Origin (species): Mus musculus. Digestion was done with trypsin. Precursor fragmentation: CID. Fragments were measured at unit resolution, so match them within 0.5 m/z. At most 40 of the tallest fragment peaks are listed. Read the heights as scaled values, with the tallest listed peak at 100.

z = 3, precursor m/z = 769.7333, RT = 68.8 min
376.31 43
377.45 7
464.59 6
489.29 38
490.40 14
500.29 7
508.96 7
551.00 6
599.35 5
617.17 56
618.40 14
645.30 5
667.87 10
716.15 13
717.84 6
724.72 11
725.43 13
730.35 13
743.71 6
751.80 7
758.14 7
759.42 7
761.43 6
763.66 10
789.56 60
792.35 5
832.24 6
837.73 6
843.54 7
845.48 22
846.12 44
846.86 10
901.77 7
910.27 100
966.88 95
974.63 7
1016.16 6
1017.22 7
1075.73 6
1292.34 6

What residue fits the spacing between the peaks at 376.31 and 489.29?
The step is 112.98; leucine or isoleucine (L/I) has residue mass 113.08 and matches it.

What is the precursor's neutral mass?
2306.178 Da; that is (m/z − 1.00728) times 3.

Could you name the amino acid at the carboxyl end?
Lysine, symbol K.

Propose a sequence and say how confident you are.
[+229.1629]-AQHDYTATDTDELQLK[+229.1629]
Chance of being right: 0.99

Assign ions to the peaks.
376.31 is y1, 377.45 is y1 iso1, 489.29 is y2, 490.40 is y2 iso1, 508.96 is b7 2+, 599.35 is y3-H2O, 617.17 is y3 or b9 2+, 716.15 is b11-H2O 2+ or b11-NH3 2+, 724.72 is b11 2+, 730.35 is y4, 763.66 is parent-H2O 3+, 789.56 is b12 2+, 846.12 is b13 2+, 910.27 is b14 2+, 966.88 is b15 2+, 974.63 is y6, 1075.73 is y7